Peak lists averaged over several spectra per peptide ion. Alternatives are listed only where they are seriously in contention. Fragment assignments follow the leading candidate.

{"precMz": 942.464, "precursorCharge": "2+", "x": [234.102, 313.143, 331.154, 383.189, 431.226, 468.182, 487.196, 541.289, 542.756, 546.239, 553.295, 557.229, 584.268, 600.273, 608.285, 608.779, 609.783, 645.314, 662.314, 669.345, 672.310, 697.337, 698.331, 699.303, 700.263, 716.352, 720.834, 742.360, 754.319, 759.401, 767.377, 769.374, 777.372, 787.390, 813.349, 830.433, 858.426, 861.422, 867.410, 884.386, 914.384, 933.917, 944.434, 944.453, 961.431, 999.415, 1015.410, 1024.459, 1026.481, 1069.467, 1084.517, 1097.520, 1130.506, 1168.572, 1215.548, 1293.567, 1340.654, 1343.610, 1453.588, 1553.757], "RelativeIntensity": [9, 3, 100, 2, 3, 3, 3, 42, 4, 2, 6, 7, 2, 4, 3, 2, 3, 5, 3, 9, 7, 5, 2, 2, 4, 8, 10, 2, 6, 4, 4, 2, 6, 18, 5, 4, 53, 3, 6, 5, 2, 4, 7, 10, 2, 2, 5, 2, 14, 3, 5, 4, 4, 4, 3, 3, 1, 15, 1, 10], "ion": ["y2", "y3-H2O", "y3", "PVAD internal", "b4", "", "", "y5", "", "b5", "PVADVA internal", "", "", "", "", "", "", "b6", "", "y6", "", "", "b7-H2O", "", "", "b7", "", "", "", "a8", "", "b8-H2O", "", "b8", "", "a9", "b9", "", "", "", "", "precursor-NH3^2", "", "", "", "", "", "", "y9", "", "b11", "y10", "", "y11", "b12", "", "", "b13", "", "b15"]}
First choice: YPVADVAAAPEMQPIPSQ
P(correct): 0.99
Competing matches: none
Modified residues: none
Chemical formula: C84H130N20O27S
Matched intensity: 70%

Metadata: Sample origin: Zea mays. The peptide ions were fragmented by CID.